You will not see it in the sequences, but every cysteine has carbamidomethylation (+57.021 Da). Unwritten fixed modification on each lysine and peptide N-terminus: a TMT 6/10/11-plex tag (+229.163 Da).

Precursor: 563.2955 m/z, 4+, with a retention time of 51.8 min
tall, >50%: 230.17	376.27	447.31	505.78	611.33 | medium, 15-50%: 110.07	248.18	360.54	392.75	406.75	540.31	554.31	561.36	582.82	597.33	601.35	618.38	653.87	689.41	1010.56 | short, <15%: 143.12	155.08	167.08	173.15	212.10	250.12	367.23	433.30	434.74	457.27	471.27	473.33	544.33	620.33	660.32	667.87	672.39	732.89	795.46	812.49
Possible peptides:
1) RAAVGQES(ph)PGGLEAGNAK (prob. 0.99)
Mods: phosphorylation on S8 | Molecular formula: C86[13C]8H159N26[15N]2O33P | Precursor mass error: -1.9 ppm | Intensity explained: 72% | Source protein: Sister chromatid cohesion protein PDS5 homolog A (PDS5A, Q29RF7) | Position in protein: 1298-1315 | Stretches of unproven order: R1-Q6, S8-G11, L12-E13
Identified fragments:
mz,ion
376.27,y1
447.31,y2
561.36,y3
618.38,y4
689.41,y5
812.49,b6
406.75,b6^2
471.27,b7^2
660.32,b11^2
544.33,y3-NH3
601.35,y4-NH3
672.39,y5-NH3
795.46,b6-NH3
1010.56,b8-H3PO4
505.78,b8-H3PO4^2
554.31,b9-H3PO4^2
582.82,b10-H3PO4^2
611.33,b11-H3PO4^2
667.87,b12-H3PO4^2
155.08,internal-PG
212.10,internal-PGG
230.17,tag ion

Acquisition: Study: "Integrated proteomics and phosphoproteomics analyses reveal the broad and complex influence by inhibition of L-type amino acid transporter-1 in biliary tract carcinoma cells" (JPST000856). The analysed material came from Homo sapiens. Sample details: strain: HuCCT1; material: biliary tract cancer cells; extract: IMAC phosphopeptide enrichment. Proteins were cut into peptides with trypsin. Instrument for these spectra: Q Exactive.